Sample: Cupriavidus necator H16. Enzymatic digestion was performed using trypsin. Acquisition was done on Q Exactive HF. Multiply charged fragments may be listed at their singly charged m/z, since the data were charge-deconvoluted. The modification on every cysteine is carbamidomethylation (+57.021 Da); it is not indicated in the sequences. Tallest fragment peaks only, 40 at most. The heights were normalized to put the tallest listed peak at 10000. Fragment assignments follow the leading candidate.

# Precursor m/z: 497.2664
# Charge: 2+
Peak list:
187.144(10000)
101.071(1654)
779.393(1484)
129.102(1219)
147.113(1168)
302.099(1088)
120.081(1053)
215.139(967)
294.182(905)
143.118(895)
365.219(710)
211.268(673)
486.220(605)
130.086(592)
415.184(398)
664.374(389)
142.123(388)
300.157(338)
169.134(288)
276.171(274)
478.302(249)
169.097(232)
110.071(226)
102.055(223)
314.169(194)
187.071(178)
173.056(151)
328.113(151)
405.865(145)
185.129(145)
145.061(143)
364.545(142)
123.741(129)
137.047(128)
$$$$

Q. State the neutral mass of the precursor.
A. By the relation M = (m/z − 1.00728) × 2, M is 992.518 Da.

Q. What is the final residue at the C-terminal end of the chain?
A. That is lysine (K).

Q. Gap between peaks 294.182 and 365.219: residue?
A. Difference 71.037, in line with alanine (A) (residue mass 71.037).

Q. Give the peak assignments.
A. y1 +K = 147.11, y2 +F = 294.18, y3 +A = 365.22, y4 +L = 478.30, y6 +GE = 664.37, y7 +D = 779.39, b2 +TL = 215.14, y1-H2O = 129.10, y1-NH3 = 130.09, y2-H2O = 276.17, a2 = 187.14, internal-DG-CO = 145.06, internal-DG = 173.06, internal-LA = 185.13, internal-GE = 187.07, internal-GEL = 300.16, internal-DGE = 302.10, internal-ELA = 314.17, internal-LDGE = 415.18, E immonium = 102.06, F immonium = 120.08

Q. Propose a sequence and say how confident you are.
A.
1) TLDGELAFK	very high

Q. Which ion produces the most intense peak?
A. m/z 187.144 is a2: the first 2 residues (TL), charge 1+, minus CO.